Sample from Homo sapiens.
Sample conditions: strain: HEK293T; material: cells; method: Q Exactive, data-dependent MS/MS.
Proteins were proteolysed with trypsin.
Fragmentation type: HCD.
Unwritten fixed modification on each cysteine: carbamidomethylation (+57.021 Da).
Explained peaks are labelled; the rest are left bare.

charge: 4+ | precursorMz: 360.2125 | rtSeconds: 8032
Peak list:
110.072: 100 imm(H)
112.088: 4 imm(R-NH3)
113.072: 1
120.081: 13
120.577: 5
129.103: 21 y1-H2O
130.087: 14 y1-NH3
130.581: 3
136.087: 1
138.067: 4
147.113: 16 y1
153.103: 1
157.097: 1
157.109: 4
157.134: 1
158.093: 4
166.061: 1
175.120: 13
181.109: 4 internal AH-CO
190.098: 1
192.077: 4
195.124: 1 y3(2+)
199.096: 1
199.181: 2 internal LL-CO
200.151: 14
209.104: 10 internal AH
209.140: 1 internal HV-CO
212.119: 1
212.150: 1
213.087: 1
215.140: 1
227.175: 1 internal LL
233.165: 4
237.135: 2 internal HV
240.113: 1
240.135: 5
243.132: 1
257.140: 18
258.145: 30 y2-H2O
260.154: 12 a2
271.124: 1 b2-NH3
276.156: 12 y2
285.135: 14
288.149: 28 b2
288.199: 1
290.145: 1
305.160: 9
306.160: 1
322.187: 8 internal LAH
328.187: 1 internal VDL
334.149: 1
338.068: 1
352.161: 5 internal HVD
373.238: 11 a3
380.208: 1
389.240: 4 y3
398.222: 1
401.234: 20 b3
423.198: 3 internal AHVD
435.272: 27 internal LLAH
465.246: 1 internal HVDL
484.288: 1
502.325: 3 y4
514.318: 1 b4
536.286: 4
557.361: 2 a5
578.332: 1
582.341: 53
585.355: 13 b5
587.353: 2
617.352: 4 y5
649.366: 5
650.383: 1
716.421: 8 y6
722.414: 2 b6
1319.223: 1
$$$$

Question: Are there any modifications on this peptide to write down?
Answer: No, none.

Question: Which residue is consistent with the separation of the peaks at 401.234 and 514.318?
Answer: Peak-to-peak difference 113.084; matches leucine or isoleucine (L/I), residue mass 113.084.

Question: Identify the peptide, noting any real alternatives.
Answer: {"RMLLAHVDLIEK": "99%"}

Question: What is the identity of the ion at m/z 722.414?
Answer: The ion at m/z 722.414 is b6, corresponding to the first 6 residues (RMLLAH), charge 1+.

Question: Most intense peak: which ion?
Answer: The peak at m/z 110.072 is the ion imm(H), which here means the immonium ion of histidine.

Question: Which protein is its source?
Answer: DNA-directed RNA polymerases I, II, and III subunit RPABC5 (POLR2L, P62875), residues 47 to 58.